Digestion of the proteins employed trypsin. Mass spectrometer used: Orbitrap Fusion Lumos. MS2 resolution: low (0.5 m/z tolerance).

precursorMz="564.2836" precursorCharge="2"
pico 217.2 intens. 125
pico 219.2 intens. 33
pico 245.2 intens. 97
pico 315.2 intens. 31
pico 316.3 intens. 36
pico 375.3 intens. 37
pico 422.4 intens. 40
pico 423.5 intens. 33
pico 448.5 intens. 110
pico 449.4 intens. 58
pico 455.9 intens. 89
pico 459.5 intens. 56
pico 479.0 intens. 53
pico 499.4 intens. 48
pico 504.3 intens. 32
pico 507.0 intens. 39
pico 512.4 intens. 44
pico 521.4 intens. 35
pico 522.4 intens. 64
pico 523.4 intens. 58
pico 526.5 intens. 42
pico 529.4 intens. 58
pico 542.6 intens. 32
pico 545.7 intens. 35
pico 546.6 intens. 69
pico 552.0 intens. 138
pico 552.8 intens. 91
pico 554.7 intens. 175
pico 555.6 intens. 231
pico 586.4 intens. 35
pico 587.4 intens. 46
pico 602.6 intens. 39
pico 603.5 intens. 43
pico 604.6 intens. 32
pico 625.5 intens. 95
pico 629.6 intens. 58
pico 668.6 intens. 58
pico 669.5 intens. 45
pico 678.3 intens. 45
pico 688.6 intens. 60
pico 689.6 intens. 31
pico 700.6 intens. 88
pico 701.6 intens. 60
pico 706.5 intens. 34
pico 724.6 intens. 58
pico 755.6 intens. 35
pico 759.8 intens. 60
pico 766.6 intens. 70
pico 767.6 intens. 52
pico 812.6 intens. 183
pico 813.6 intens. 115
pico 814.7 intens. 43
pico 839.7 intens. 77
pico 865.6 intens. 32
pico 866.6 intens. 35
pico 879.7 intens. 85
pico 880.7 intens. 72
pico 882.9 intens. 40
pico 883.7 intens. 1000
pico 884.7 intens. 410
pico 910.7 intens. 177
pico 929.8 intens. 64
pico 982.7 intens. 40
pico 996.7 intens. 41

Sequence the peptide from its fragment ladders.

The precursor is at m/z 564.2836, its charge is 2+, and its neutral mass is 1126.553 Da.

For the y series, read from the C-terminus and start from water plus a proton (19.018):
y ion 422.4: +403.4 = a gap, not read here
y ion 521.4: +99.0 = V
y ion 668.6: +147.2 = F
y ion 755.6: +87.0 = S
y ion 812.6: +57.0 = G
y ion 883.7: +71.1 = A
y ion 996.7: +113.0 = L/I
Spacing between the final y ion and MH+: 130.9 = M

The b ladder begins at 1.007 (a proton) and is read from the N-terminus:
b2 245.2: +244.2 = a gap that fits D + E, or F + P, or L/I + M, or M(+15.99) + P (order open)
b3 316.3: +71.1 = A
b ion 706.5: +390.2 = a gap, not read here
(MH+ - H2O) less the final b ion: 403.0 = a gap, not read here

What the steps support is MLAGSFV<403.4>; they leave the rest open. Mass does not tell L from I, so L stands for either.

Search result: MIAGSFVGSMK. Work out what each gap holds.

Gap 403.4 -> GSMK (403.189)
Peptide mass: 1126.551 Da (calculated).

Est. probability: 99%
Fragment annotation:
217.2  a2
245.2  b2
316.3  b3
422.4  y4
521.4  y5
555.6  parent-H2O++
668.6  y6
688.6  b7-H2O
689.6  b7-H2O isotope
706.5  b7
755.6  y7
812.6  y8
813.6  y8 isotope
865.6  y9-H2O
866.6  y9-NH3
883.7  y9
884.7  y9 isotope
996.7  y10